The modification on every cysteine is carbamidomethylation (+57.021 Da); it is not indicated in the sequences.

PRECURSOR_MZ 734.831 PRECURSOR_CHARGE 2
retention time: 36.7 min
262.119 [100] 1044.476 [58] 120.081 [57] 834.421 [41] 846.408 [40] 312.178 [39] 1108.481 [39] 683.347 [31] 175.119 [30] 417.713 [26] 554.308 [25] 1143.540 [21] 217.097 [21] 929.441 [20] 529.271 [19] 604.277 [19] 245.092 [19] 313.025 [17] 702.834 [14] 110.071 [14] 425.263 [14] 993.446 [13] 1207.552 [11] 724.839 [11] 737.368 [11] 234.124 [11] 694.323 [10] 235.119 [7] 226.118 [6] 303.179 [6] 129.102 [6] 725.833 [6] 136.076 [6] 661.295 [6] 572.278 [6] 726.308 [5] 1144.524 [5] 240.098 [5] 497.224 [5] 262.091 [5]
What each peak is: 262.119 b2, 1044.476 y8-CH4SO, 120.081 imm(F), 846.408 y6, 312.178 y2, 1108.481 y8, 683.347 y5, 175.119 y1, 554.308 y4, 1143.540 y9-CH4SO, 604.277 y9^2, 245.092 b2-NH3, 702.834 precursor-CH4SO^2, 110.071 imm(H), 425.263 y3, 993.446 y7, 1207.552 y9, 234.124 a2, 725.833 precursor-H2O^2, 136.076 imm(Y), 661.295 y10^2, 572.278 y9-CH4SO^2, 726.308 precursor-NH3^2, 497.224 y7^2
Sequences that fit:
- FNVDM(ox)YEEIHR (confidence 99%)
PTMs: oxidation on M5
From protein: COP9 signalosome complex subunit 1 (GPS1, Q13098)
Protein positions: 86-96
Protein's organism: Homo sapiens
Neutral mass: 1467.647 Da
Order not fixed by the main ion series: none

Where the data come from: The sample material stems from Homo sapiens. Acquired with HCD fragmentation.